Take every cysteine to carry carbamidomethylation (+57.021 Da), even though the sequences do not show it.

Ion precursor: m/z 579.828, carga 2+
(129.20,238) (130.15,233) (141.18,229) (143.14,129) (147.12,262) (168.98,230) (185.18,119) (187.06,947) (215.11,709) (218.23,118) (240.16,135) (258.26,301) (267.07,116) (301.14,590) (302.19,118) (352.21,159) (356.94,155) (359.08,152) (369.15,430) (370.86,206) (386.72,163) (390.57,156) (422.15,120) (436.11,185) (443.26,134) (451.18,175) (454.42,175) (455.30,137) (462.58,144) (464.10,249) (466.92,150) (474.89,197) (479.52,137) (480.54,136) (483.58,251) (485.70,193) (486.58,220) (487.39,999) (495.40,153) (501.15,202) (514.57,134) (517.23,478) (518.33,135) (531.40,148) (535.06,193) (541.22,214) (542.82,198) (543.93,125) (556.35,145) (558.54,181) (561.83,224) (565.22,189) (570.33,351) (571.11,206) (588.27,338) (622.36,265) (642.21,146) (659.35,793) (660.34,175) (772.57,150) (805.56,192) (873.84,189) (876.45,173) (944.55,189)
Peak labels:
147.12  y1
517.23  y5
588.27  y6
659.35  y7
386.72  y8++
944.55  y10
215.11  b2
369.15  b4-H2O
187.06  a2
258.26  a3
570.33  prec-H2O++
518.33  y5 iso1
660.34  y7 iso1
Putative peptide: TLATIAAGGQQK
Probability correct: 99%
Next best: none close
Formula: C49H87N15O17
Theoretical neutral mass: 1157.6404 Da
Share of listed intensity explained: 34%
Backbone bonds with an ion: 6 of 11
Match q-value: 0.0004
Species: Methylorubrum extorquens

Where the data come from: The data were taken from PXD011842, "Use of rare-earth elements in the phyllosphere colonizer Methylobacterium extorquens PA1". The sample was sourced from Methylorubrum extorquens PA1. Sample conditions: strain: PA1; material: bacterial cells. Peptides were produced with trypsin as the protease. The instrument was Orbitrap Fusion, and the fragmentation method was HCD. MS2 resolution: low (0.5 m/z tolerance).